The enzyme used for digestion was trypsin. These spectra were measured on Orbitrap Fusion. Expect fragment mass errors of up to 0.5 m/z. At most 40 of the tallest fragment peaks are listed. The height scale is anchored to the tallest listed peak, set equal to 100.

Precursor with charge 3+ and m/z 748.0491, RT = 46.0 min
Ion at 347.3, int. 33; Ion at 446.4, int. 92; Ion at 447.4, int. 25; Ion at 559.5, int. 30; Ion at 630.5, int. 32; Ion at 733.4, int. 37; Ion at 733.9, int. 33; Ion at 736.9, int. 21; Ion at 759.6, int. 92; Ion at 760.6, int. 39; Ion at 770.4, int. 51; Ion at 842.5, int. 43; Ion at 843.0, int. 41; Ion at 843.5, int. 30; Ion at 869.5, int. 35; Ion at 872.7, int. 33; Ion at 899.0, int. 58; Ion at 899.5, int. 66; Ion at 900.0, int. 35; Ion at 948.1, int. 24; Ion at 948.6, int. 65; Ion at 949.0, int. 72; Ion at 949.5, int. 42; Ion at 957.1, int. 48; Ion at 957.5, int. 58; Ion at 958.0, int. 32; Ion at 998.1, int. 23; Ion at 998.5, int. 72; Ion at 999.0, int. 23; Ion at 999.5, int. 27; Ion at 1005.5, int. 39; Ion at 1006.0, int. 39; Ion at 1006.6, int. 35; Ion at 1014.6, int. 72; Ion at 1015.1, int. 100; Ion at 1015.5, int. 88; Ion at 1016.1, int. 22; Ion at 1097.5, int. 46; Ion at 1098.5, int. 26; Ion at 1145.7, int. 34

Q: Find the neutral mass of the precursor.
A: 2241.125 Da; that is (m/z − 1.00728) times 3.

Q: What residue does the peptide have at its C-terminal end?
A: Lysine (K)

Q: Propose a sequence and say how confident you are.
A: DVDPDEVVEVGDTIEALVVTK (0.99)

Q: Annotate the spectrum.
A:
- y3, 347.3
- y4, 446.4
- y4 isotope, 447.4
- y5, 559.5
- y6, 630.5
- b14-H2O++, 733.4
- y14++, 736.9
- y7, 759.6
- y7 isotope, 760.6
- b7, 770.4
- b16++, 842.5
- b8, 869.5
- y8, 872.7
- b17++, 899.0
- y18-H2O++, 948.1
- b18++, 948.6
- y18++, 957.1
- b19++, 998.1
- b9, 998.5
- y19++, 1014.6
- b10, 1097.5
- b10 isotope, 1098.5
- y11, 1145.7

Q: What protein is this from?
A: Small ribosomal subunit protein bS1 (Blon_1754, B7GSZ9, Bifidobacterium longum), residues 73 to 93.